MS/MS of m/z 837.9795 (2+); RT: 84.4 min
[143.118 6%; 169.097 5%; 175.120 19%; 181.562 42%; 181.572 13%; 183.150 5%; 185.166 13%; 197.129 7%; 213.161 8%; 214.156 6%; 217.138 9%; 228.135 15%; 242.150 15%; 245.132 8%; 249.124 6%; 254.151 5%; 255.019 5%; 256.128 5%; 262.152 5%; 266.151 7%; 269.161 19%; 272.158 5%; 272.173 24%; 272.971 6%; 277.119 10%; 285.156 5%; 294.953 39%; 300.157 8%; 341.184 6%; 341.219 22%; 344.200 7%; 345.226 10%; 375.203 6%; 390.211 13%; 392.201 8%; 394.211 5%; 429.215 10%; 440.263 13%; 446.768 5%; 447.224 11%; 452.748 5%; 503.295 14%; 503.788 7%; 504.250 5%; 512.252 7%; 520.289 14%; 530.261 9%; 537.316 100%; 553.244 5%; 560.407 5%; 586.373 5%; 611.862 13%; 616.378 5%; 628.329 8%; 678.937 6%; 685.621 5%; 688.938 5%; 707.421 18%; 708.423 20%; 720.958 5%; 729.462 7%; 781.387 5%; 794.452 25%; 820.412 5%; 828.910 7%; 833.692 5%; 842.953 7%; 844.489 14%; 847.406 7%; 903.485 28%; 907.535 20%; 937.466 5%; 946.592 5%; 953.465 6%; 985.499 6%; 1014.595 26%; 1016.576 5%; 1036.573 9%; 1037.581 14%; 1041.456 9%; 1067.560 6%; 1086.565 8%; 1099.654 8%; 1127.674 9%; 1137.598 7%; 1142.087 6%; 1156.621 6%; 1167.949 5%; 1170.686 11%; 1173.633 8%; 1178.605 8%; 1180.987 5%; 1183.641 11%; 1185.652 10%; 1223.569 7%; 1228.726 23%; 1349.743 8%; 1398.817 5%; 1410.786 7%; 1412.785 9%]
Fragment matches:
175.120  y1
262.152  y2
390.211  y3
503.295  y4
616.378  y5
729.462  y6
844.489  y7
1014.595  y8
1127.674  y9
1228.726  y10
277.119  b2
447.224  b3
429.215  b3-H2O
530.261  b4-H2O
249.124  a2
143.118  imm(K(ac))
Best hit: EFK[Acetyl]TIK[Acetyl]DLIIQSR
How sure: highly likely, 90%
Modified residues: acetylation on K3 and acetylation on K6 | Elemental formula: C76H127N19O23 | Mass error: +5.5 ppm | Matched intensity: 17% | Species: Saccharomyces cerevisiae | Measured neutral mass: 1673.944 Da

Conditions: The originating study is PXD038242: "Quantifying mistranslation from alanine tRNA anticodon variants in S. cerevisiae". The sample was prepared from Saccharomyces cerevisiae. The study measures how much alanine is wrongly incorporated into yeast proteins when cells express one of 57 alanine tRNAs with altered anticodons. Each strain carries a single-copy plasmid with one tRNA variant under doxycycline induction, and the proteome is analysed by LC-MS/MS to detect substitutions of the codon-specified amino acid by alanine. Experimental condition: material: cells; medium: medium lacking leucine and uracil. The enzyme used for digestion was trypsin. MS2 spectra: HCD, acquired on Orbitrap Eclipse.